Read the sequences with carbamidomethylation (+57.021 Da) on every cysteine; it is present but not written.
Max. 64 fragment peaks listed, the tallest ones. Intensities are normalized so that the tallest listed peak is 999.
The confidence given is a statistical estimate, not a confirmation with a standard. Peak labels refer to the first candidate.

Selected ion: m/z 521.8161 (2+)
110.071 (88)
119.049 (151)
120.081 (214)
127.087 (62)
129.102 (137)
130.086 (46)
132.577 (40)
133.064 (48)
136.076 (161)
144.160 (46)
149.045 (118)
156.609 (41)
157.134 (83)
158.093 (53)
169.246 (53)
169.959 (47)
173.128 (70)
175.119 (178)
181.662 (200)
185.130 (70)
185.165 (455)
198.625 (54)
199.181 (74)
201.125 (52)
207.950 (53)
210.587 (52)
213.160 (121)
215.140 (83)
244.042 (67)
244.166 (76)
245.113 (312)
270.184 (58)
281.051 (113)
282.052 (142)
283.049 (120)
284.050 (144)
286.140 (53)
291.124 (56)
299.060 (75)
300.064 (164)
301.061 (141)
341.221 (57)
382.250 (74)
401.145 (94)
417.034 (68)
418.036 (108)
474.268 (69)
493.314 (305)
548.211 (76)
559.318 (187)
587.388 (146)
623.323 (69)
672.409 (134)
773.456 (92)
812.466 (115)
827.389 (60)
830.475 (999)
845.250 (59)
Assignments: 175.119 = y1, 559.318 = y5, 672.409 = y6, 773.456 = y7, 830.475 = y8, 213.160 = b2, 270.184 = b3, 158.093 = y1-NH3, 812.466 = y8-H2O, 185.165 = a2
Proposed peptide: VIGTLAEAIR (prob. 0.99)
Formula: C46H83N13O14
Backbone bonds with an ion: 5 of 9
Taxon: Mycobacterium tuberculosis
Residues whose order the peaks leave open: V1-I2, A6-I9

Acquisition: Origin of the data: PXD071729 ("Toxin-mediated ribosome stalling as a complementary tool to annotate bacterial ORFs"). Sample species: Mycobacterium tuberculosis H37Rv. Cleaved with trypsin. For these measurements the instrument was Orbitrap Eclipse.